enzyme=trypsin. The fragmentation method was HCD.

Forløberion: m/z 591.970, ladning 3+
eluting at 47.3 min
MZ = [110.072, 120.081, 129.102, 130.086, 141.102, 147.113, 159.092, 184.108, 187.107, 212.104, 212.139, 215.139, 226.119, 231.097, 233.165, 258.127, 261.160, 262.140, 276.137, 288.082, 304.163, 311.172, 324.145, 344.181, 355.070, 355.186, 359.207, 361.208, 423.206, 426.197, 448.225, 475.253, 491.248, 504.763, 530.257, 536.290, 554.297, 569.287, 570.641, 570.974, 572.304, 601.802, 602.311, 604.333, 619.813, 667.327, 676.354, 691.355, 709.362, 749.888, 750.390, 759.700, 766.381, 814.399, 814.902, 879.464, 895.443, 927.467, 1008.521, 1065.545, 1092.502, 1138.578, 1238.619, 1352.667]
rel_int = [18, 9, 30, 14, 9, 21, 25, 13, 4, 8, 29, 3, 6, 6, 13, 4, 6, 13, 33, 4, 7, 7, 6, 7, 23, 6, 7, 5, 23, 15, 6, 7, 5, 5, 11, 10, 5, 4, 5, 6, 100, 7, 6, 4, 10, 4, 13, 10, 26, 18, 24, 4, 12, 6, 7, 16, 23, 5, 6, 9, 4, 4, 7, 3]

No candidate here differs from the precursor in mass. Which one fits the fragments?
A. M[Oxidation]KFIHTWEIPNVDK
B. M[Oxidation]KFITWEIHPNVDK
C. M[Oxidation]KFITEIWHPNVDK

Answer: C
The b and y ions that match come to 15 for A, 19 for B and 25 for C.

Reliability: 99%
Annotation:
| m/z | ion |
|---|---|
| 147.113 | y1 |
| 262.140 | y2 |
| 361.208 | y3 |
| 475.253 | y4 |
| 572.304 | y5 |
| 709.362 | y6 |
| 355.186 | y6^2 |
| 895.443 | y7 |
| 448.225 | y7^2 |
| 1008.521 | y8 |
| 504.763 | y8^2 |
| 569.287 | y9^2 |
| 1238.619 | y10 |
| 619.813 | y10^2 |
| 676.354 | y11^2 |
| 749.888 | y12^2 |
| 276.137 | b2 |
| 423.206 | b3 |
| 212.104 | b3^2 |
| 536.290 | b4 |
| 766.381 | b6 |
| 879.464 | b7 |
| 1065.545 | b8 |
| 601.802 | b9^2 |
| 814.399 | b13^2 |
| 129.102 | y1-H2O |
| 130.086 | y1-NH3 |
| 344.181 | y3-NH3 |
| 554.297 | y5-H2O |
| 691.355 | y6-H2O |
| 212.139 | b2-CH4SO |
| 258.127 | b2-H2O |
| 359.207 | b3-CH4SO |
| 570.641 | precursor-CH4SO^3 |
| 215.139 | IT internal |
| 231.097 | TE internal |
| 233.165 | FI-CO internal |
| 261.160 | FI internal |
| 311.172 | PNV internal |
| 324.145 | WH internal |
| 426.197 | PNVD internal |
| 491.248 | FITE internal |
| 530.257 | TEIW internal |
| 110.072 | imm. H |
| 120.081 | imm. F |
| 159.092 | imm. W |
| 570.974 | precursor-CH4SO^3+i |
| 750.390 | y12^2+i |
| 814.902 | b13^2+i |